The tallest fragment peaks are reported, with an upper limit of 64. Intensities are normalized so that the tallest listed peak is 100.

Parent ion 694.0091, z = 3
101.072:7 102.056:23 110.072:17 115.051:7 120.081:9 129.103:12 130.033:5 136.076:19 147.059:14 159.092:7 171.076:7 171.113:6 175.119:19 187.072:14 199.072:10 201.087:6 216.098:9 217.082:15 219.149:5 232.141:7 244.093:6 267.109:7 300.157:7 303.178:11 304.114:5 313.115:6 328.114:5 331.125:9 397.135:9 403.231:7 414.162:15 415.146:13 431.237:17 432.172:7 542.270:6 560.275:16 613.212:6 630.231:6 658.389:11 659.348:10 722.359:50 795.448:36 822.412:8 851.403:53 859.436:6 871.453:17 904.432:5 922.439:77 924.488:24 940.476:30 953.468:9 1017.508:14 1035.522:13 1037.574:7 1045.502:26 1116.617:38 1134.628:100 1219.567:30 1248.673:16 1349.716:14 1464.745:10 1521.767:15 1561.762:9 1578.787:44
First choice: IGELKSGDAC(+71.04)IAEYQQAGR, 60%
Measured neutral mass: 2079.005 Da
Interpreted peaks: 101.072 Q immonium, 102.056 E immonium, 136.076 Y immonium, 171.113 b2, 175.119 y1, 232.141 y2, 244.093 int GDA, 300.157 b3, 303.178 y3, 331.125 int SGDA, 431.237 y4, 542.270 y5-NH3, 722.359 y6, 851.403 y7, 871.453 b9, 904.432 y8-H2O, 922.439 y8, 1017.508 y9-H2O, 1035.522 y9, 1045.502 b10

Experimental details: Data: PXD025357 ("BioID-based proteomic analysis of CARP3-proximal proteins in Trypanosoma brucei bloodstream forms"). Organism(s): Trypanosoma brucei. Sample details: material: cells; time: bloodstream form. Digest: trypsin. The mass spectrometer was Q Exactive. Peaks come from MaxQuant's processed lists, in which most multiply charged fragments are given as 1+.